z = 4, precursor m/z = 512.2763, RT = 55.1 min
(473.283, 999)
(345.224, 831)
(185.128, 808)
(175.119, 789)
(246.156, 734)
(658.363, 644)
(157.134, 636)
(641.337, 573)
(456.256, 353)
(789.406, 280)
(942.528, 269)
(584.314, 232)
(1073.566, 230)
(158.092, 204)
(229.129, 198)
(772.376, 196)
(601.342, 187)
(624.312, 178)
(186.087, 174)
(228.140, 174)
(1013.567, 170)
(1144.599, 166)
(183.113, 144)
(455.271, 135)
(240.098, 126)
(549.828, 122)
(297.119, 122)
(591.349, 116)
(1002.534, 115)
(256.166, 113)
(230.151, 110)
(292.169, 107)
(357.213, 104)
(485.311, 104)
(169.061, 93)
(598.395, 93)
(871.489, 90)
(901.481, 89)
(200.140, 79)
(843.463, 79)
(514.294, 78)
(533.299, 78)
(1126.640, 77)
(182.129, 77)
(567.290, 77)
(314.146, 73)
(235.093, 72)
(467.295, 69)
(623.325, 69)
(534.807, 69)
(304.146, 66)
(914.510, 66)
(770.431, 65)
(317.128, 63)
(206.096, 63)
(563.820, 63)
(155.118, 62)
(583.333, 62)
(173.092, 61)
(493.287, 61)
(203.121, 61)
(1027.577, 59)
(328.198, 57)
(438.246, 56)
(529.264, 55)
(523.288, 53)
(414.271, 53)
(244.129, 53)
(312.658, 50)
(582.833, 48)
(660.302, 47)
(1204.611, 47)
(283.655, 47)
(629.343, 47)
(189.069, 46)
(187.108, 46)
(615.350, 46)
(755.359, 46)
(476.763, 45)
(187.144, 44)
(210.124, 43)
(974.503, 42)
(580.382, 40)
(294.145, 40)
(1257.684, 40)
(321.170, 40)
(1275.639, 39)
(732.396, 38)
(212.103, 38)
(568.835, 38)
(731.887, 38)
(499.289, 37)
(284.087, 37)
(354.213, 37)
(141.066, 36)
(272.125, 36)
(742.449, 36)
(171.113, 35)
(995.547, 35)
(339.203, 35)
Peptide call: IAATKLKEGDVMMGQQVAR
Certainty: 99%
Precursor mass error: -0.0 ppm
Backbone bonds with an ion: 14 of 18
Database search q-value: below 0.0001
Species: Equus caballus
Matched peaks: a2 157.134 | y1-NH3 158.092 | VA internal 171.113 | AT internal 173.092 | y1 175.119 | b2 185.128 | GQ internal 186.087 | MG internal 189.069 | y2-NH3 229.129 | TK internal 230.151 | AAT internal 244.129 | y2 246.156 | b3 256.166 | GDV internal 272.125 | GQQ internal 314.146 | MGQ internal 317.128 | y6-NH3^2+ 321.170 | y3-NH3 328.198 | b4-H2O 339.203 | y3 345.224 | b4 357.213 | ATKL internal 414.271 | y4-H2O 455.271 | y4-NH3 456.256 | b5-H2O 467.295 | y4 473.283 | b5 485.311 | b10^2+ 514.294 | b6-H2O 580.382 | y5-NH3 584.314 | b6 598.395 | y5 601.342 | b12^2+ 629.343 | y6-NH3 641.337 | y6 658.363 | y7-NH3 772.376 | y7 789.406 | b10 1027.577 | b11 1126.640 | b12 1257.684

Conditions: The sample under study is from Equus caballus. The digest was prepared with trypsin. Tandem mass spectra were obtained by HCD.